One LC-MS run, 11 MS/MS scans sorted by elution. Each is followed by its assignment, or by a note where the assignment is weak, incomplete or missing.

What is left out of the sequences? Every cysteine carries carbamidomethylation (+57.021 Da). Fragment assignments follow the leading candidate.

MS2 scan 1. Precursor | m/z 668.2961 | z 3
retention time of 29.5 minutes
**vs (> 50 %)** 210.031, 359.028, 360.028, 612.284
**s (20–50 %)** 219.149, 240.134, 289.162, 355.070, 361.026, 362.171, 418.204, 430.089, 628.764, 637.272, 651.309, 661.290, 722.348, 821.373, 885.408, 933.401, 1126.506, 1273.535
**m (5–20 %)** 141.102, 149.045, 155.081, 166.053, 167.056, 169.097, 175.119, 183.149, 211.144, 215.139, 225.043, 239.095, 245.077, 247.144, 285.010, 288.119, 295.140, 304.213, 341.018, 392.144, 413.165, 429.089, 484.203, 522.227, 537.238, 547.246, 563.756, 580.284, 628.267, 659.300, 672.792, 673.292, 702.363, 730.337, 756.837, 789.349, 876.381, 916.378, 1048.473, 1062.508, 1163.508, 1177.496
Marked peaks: 175.119: y(1) | 289.162: y(3) | 418.204: y(4) | 547.246: y(5) | 661.290: y(6) | 789.349: y(7) | 876.381: y(8) | 933.401: y(9) | 1273.535: y(12) | 637.272: y(12)(2+) | 672.792: y(13)(2+) | 756.837: y(15)(2+) | 247.144: b(2) | 362.171: b(3) | 659.300: b(6) | 730.337: b(7) | 916.378: y(9)-NH3 | 522.227: y(10)-H2O(2+) | 628.267: y(12)-H2O(2+) | 628.764: y(12)-NH3(2+) | 219.149: a(2) | 240.134: PAA internal | 392.144: FDE internal | 413.165: DEPA internal | 673.292: y(13)(2+) 13C
Shortlist: {"VFDEPAAPS[+27.9949]QGSQNEEGGR": "85%", "another sequence or form": "15%"}

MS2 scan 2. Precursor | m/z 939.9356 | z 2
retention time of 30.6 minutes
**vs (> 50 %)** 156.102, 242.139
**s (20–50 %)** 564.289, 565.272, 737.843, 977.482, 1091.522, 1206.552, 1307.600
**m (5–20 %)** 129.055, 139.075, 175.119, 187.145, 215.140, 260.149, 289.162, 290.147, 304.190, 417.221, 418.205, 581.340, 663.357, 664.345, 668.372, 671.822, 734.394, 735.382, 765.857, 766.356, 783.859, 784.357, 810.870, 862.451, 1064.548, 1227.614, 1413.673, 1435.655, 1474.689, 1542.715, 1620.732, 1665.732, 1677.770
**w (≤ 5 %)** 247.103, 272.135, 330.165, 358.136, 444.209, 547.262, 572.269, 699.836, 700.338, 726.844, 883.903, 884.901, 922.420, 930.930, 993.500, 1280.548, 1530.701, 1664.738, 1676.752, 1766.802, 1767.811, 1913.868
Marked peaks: 175.119: y(1) | 289.162: y(2) | 417.221: y(3) | 564.289: y(4) | 663.357: y(5) | 734.394: y(6) | 862.451: y(7) | 977.482: y(8) | 1091.522: y(9) | 1206.552: y(10) | 1307.600: y(11) | 1435.655: y(12) | 1664.738: y(14) | 215.140: b(2) | 330.165: b(3) | 444.209: b(4) | 572.269: b(5) | 272.135: y(2)-NH3 | 547.262: y(4)-NH3 | 187.145: a(2) | 930.930: precursor-H2O(2+) | 358.136: N[+0.9840]NQ internal | 1665.732: y(14) 13C
Shortlist: {"TLN[+0.9840]NQTDNN[+0.9840]QAVFQNR": "95%"}

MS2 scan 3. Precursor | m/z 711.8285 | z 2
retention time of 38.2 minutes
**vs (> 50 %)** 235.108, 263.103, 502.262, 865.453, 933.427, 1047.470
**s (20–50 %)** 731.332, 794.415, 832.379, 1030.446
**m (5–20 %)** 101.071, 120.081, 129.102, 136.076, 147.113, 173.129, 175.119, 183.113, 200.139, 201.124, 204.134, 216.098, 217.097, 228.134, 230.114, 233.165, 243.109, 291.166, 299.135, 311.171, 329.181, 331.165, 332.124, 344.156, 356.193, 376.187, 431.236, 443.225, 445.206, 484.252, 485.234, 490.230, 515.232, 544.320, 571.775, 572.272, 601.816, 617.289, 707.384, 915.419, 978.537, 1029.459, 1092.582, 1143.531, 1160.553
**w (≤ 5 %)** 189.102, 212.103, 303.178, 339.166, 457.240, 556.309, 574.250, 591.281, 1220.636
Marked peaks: 147.113: y(1) | 204.134: y(2) | 291.166: y(3) | 502.262: y(5) | 617.289: y(6) | 731.332: y(7) | 832.379: y(8) | 933.427: y(9) | 1047.470: y(10) | 1160.553: y(11) | 263.103: b(2) | 376.187: b(3) | 490.230: b(4) | 591.281: b(5) | 129.102: y(1)-H2O | 484.252: y(5)-H2O | 485.234: y(5)-NH3 | 915.419: y(9)-H2O | 1029.459: y(10)-H2O | 1030.446: y(10)-NH3 | 515.232: y(10)-H2O(2+) | 1143.531: y(11)-NH3 | 571.775: y(11)-H2O(2+) | 572.272: y(11)-NH3(2+) | 574.250: b(5)-NH3 | 235.108: a(2) | 200.139: LN-CO internal | 212.103: PN internal | 216.098: NT internal | 228.134: LN internal | 299.135: PNS internal | 311.171: LNT-H2O internal | 329.181: LNT internal | 120.081: F immonium
Shortlist: {"N[+0.9840]FLNTTNDPNSGK": "95%"}

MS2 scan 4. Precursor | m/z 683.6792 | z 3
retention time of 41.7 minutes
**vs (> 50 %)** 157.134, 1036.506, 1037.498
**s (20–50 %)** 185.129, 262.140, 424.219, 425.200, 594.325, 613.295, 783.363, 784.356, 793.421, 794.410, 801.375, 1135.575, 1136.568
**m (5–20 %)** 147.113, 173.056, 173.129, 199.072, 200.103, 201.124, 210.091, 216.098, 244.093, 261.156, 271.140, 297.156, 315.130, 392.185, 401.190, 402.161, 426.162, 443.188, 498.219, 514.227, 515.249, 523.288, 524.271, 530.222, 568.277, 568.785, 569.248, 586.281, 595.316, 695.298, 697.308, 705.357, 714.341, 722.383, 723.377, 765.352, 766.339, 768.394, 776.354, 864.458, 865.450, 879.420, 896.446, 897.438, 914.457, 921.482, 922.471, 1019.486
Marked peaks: 147.113: y(1) | 261.156: y(2) | 424.219: y(3) | 523.288: y(4) | 594.325: y(5) | 722.383: y(6) | 793.421: y(7) | 864.458: y(8) | 921.482: y(9) | 1036.506: y(10) | 1135.575: y(11) | 185.129: b(2) | 515.249: b(5) | 586.281: b(6) | 714.341: b(7) | 801.375: b(8) | 914.457: b(9) | 705.357: y(6)-NH3 | 1019.486: y(10)-NH3 | 723.377: y(14)-H2O(2+) | 498.219: b(5)-NH3 | 568.277: b(6)-H2O | 783.363: b(8)-H2O | 896.446: b(9)-H2O | 897.438: b(9)-NH3 | 157.134: a(2) | 173.056: N[+0.9840]G internal | 173.129: SL-CO internal | 200.103: AQ internal | 201.124: SL internal | 216.098: QS internal | 244.093: N[+0.9840]GA internal | 271.140: AAQ internal | 315.130: N[+0.9840]GAA internal | 402.161: TDNA internal
Shortlist: {"ALTDNAQSLVN[+0.9840]GAAQAVYNK": "99%"}

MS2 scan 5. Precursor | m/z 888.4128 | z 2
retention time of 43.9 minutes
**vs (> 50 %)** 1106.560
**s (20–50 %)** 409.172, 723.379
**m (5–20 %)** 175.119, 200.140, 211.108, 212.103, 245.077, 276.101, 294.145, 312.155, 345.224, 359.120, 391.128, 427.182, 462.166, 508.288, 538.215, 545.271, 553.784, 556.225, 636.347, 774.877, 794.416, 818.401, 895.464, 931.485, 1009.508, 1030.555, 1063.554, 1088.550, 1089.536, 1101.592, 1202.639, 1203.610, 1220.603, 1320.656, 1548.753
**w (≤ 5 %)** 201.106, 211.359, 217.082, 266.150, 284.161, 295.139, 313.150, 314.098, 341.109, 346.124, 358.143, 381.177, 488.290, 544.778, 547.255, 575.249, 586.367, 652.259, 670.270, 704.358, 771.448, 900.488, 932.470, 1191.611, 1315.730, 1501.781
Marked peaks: 175.119: y(1) | 345.224: y(3) | 508.288: y(4) | 636.347: y(5) | 723.379: y(6) | 794.416: y(7) | 895.464: y(8) | 1009.508: y(9) | 1106.560: y(10) | 553.784: y(10)(2+) | 1220.603: y(11) | 211.108: b(2) | 312.155: b(3) | 427.182: b(4) | 556.225: b(5) | 670.270: b(6) | 1088.550: y(10)-H2O | 1089.536: y(10)-NH3 | 544.778: y(10)-H2O(2+) | 545.271: y(10)-NH3(2+) | 294.145: b(3)-H2O | 409.172: b(4)-H2O | 538.215: b(5)-H2O | 652.259: b(6)-H2O | 284.161: a(3) | 212.103: NP internal | 217.082: TD internal | 245.077: DE internal | 295.139: PNT-H2O internal | 313.150: PNT internal | 314.098: N[-17.0265]TD internal | 341.109: DEN-H2O internal | 346.124: TDE internal | 359.120: DEN internal
Shortlist: {"LN[-17.0265]TDENPNTASQYGIR": "75%", "another sequence or form": "25%"}

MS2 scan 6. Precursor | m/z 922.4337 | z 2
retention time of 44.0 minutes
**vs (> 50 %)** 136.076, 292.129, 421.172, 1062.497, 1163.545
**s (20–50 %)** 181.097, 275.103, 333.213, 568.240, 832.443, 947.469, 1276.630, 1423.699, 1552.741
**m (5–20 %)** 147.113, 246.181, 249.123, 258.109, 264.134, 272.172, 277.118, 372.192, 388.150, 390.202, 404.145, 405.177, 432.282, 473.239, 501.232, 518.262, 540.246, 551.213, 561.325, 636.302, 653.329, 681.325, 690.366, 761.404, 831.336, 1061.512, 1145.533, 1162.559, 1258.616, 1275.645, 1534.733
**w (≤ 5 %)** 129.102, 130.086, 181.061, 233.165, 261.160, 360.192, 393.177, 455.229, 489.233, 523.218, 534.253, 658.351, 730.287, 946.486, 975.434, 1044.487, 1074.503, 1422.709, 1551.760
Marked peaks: 147.113: y(1) | 246.181: y(2) | 333.213: y(3) | 432.282: y(4) | 561.325: y(5) | 690.366: y(6) | 761.404: y(7) | 832.443: y(8) | 947.469: y(9) | 1062.497: y(10) | 1163.545: y(11) | 1276.630: y(12) | 1423.699: y(13) | 1552.741: y(14) | 292.129: b(2) | 421.172: b(3) | 568.240: b(4) | 681.325: b(5) | 129.102: y(1)-H2O | 130.086: y(1)-NH3 | 1044.487: y(10)-H2O | 1145.533: y(11)-H2O | 1258.616: y(12)-H2O | 1534.733: y(14)-H2O | 275.103: b(2)-NH3 | 404.145: b(3)-NH3 | 551.213: b(4)-NH3 | 264.134: a(2) | 393.177: a(3) | 540.246: a(4) | 653.329: a(5) | 233.165: FL-CO internal | 249.123: EF-CO internal | 258.109: QE internal | 261.160: FL internal | 277.118: EF internal | 372.192: EFL-H2O internal | 390.202: EFL internal | 405.177: QEF internal | 518.262: QEFL internal | 136.076: Y immonium
Shortlist: {"YQEFLTN[+0.9840]N[+0.9840]AAEEVSVK": "99%"}

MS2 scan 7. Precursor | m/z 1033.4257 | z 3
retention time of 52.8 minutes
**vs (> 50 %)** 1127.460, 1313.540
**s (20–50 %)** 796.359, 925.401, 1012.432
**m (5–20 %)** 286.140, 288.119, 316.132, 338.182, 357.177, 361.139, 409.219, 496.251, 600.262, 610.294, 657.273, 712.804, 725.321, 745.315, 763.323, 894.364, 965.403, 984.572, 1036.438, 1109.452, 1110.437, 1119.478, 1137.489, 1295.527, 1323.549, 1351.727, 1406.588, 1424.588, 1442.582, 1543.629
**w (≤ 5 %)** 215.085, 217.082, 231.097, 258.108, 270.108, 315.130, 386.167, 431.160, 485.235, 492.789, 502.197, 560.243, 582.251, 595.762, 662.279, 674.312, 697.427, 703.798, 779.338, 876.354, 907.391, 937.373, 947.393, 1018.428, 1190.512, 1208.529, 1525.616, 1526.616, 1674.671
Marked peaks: 338.182: y(2) | 409.219: y(3) | 496.251: y(4) | 610.294: y(5) | 725.321: y(6) | 796.359: y(7) | 925.401: y(8) | 1012.432: y(9) | 1127.460: y(10) | 1313.540: y(11) | 657.273: y(11)(2+) | 1442.582: y(12) | 1543.629: y(13) | 1674.671: y(14) | 286.140: b(3) | 357.177: b(4) | 485.235: b(6) | 600.262: b(7) | 763.323: b(8) | 894.364: b(9) | 965.403: b(10) | 1036.438: b(11) | 1137.489: b(12) | 1208.529: b(13) | 1323.549: b(14) | 1424.588: b(15) | 779.338: y(7)-NH3 | 907.391: y(8)-H2O | 1109.452: y(10)-H2O | 1110.437: y(10)-NH3 | 1295.527: y(11)-H2O | 1525.616: y(13)-H2O | 582.251: b(7)-H2O | 745.315: b(8)-H2O | 876.354: b(9)-H2O | 947.393: b(10)-H2O | 1018.428: b(11)-H2O | 1119.478: b(12)-H2O | 1190.512: b(13)-H2O | 1406.588: b(15)-H2O | 217.082: DT internal | 231.097: TE internal | 258.108: GEA internal | 270.108: TAD-H2O internal | 288.119: TAD internal | 315.130: GEAG internal | 1526.616: y(13)-H2O 13C
Shortlist: {"VGEAGADYMAATADTMTEWN[+0.9840]SEADNSAYR": "99%"}

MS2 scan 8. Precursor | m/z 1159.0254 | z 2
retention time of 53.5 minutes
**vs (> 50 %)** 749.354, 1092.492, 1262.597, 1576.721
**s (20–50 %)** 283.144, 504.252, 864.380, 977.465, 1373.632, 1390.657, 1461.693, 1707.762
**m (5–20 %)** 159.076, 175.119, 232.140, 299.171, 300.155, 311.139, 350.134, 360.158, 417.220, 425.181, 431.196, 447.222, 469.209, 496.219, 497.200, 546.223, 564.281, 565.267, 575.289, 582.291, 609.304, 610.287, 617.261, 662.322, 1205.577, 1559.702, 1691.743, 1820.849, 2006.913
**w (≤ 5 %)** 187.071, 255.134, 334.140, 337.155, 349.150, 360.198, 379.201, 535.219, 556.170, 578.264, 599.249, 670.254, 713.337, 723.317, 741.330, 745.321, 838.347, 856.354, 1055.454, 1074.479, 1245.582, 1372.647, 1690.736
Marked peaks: 175.119: y(1) | 232.140: y(2) | 360.198: y(3) | 417.220: y(4) | 504.252: y(5) | 575.289: y(6) | 662.322: y(7) | 749.354: y(8) | 864.380: y(9) | 977.465: y(10) | 1092.492: y(11) | 1205.577: y(12) | 1262.597: y(13) | 1390.657: y(14) | 1461.693: y(15) | 1576.721: y(16) | 1707.762: y(17) | 1820.849: y(18) | 2006.913: y(20) | 311.139: b(2) | 497.200: b(4) | 610.287: b(5) | 741.330: b(6) | 856.354: b(7) | 1055.454: b(9) | 1074.479: y(11)-H2O | 1372.647: y(14)-H2O | 1373.632: y(14)-NH3 | 1559.702: y(16)-NH3 | 1690.736: y(17)-NH3 | 723.317: b(6)-H2O | 838.347: b(7)-H2O | 283.144: a(2) | 469.209: a(4) | 582.291: a(5) | 713.337: a(6) | 159.076: SA internal | 187.071: N[+0.9840]A internal | 299.171: QGI internal | 300.155: N[+0.9840]AL internal | 350.134: YN[+0.9840]A internal | 360.158: LMD internal | 431.196: N[+0.9840]ALM internal | 1691.743: y(17)-NH3 13C
Shortlist: {"FYN[+0.9840]ALMDAQGIDLDSSASGQGR": "55%", "another sequence or form": "45%"}

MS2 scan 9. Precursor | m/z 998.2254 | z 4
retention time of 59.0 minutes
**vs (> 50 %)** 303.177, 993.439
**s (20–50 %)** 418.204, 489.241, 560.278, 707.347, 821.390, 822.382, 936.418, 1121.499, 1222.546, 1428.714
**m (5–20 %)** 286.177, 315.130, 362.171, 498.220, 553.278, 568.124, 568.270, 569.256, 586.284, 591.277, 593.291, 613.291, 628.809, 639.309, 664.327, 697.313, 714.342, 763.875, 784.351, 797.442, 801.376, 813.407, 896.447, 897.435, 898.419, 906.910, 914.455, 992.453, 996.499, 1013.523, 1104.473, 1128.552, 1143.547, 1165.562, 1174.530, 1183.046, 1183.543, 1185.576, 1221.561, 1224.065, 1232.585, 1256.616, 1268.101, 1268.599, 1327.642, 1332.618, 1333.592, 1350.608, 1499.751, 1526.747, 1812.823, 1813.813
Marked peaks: 303.177: y(2) | 418.204: y(3) | 489.241: y(4) | 560.278: y(5) | 707.347: y(6) | 821.390: y(7) | 936.418: y(8) | 993.439: y(9) | 1121.499: y(10) | 1222.546: y(11) | 1350.608: y(12) | 1812.823: y(16) | 906.910: y(16)(2+) | 1183.046: y(20)(2+) | 1232.585: y(21)(2+) | 1268.101: y(22)(2+) | 286.177: b(3) | 586.284: b(6) | 714.342: b(7) | 801.376: b(8) | 914.455: b(9) | 1013.523: b(10) | 1128.552: b(11) | 1185.576: b(12) | 1256.616: b(13) | 1327.642: b(14) | 1526.747: b(16) | 1104.473: y(10)-NH3 | 1174.530: y(20)-NH3(2+) | 1224.065: y(21)-NH3(2+) | 498.220: b(5)-NH3 | 568.270: b(6)-H2O | 569.256: b(6)-NH3 | 697.313: b(7)-NH3 | 784.351: b(8)-NH3 | 896.447: b(9)-H2O | 897.435: b(9)-NH3 | 996.499: b(10)-NH3 | 315.130: ADQ internal | 362.171: PYT internal | 553.278: YNKF internal | 591.277: PYTTQ internal | 1183.543: y(20)(2+) 13C | 1268.599: y(22)(2+) 13C | 1813.813: y(16) 13C
Shortlist: {"ALTDNAQSLVN[+0.9840]GAAQAVYNKFPYTTQTQGN[+0.9840]NFAADQR": "60%", "ALTDNAQSLVN[+0.9840]GAAQAVYNKFPYTTQTQGNN[+0.9840]FAADQR": "40%"}
The peaks do not settle the modification site.

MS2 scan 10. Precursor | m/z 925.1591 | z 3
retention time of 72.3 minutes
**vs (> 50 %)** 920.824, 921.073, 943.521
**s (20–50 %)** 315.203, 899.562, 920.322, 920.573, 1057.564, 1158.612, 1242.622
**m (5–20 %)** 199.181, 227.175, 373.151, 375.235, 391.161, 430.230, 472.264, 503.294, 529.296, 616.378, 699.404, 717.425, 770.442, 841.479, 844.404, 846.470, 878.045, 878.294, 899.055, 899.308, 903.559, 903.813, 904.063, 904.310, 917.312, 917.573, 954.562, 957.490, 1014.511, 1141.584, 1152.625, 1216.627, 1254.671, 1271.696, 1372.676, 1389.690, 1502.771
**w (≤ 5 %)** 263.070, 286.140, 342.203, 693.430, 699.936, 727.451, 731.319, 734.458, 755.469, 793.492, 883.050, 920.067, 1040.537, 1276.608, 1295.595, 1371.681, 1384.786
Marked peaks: 375.235: y(3) | 503.294: y(4) | 616.378: y(5) | 717.425: y(6) | 846.470: y(7) | 943.521: y(8) | 472.264: y(8)(2+) | 1057.564: y(9) | 1158.612: y(10) | 1271.696: y(11) | 1384.786: y(12) | 1216.627: y(22)(2+) | 227.175: b(2) | 342.203: b(3) | 844.404: b(8) | 957.490: b(9) | 1014.511: b(10) | 1242.622: b(12) | 1389.690: b(13) | 1502.771: b(14) | 1040.537: y(9)-NH3 | 1141.584: y(10)-NH3 | 1254.671: y(11)-NH3 | 1371.681: b(13)-H2O | 199.181: a(2) | 286.140: GLD internal | 1372.676: b(13)-H2O 13C
Shortlist: {"ILDN[+0.9840]SATQLGLDFLITNPETLQTVR": "75%", "ILDNSATQ[+0.9840]LGLDFLITNPETLQTVR": "15%"}
The peaks do not settle the modification site.

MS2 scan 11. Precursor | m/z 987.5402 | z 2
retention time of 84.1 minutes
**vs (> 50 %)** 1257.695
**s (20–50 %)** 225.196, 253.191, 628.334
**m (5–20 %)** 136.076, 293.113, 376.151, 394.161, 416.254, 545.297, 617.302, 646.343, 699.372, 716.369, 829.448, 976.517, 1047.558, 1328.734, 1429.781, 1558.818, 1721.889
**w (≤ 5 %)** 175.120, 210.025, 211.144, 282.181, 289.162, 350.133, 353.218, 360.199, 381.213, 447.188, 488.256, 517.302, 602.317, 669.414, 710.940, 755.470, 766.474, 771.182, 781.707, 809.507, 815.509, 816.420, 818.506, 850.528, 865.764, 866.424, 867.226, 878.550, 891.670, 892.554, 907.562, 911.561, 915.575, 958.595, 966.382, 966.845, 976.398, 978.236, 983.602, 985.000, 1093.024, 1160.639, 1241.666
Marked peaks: 175.120: y(1) | 289.162: y(3) | 360.199: y(4) | 488.256: y(5) | 617.302: y(6) | 716.369: y(7) | 829.448: y(8) | 976.517: y(9) | 1047.558: y(10) | 1160.639: y(11) | 1257.695: y(12) | 1328.734: y(13) | 1429.781: y(14) | 1558.818: y(15) | 1721.889: y(16) | 253.191: b(2) | 416.254: b(3) | 545.297: b(4) | 646.343: b(5) | 628.334: b(5)-H2O | 699.372: b(6)-H2O | 225.196: a(2) | 517.302: a(4) | 211.144: PL internal | 282.181: APL internal | 293.113: YE internal | 353.218: APLA internal | 376.151: YET-H2O internal | 394.161: YET internal | 136.076: Y immonium
Shortlist: {"[+26.0157]-LLYETAPLAFLVEQAGGR": "85%", "another sequence or form": "15%"}

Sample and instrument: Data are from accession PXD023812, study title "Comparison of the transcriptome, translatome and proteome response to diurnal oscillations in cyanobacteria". This sample is of Synechocystis sp. PCC 6803 substr. GT-I origin. Sample details: strain: PCC 6803 substrain GT-I; material: cells; medium: BG-11; setting: turbidostat photobioreactor, artificial day-night light regime, 7% CO2. The digestion used trypsin. Fragmentation: HCD; instrument: Q Exactive HF.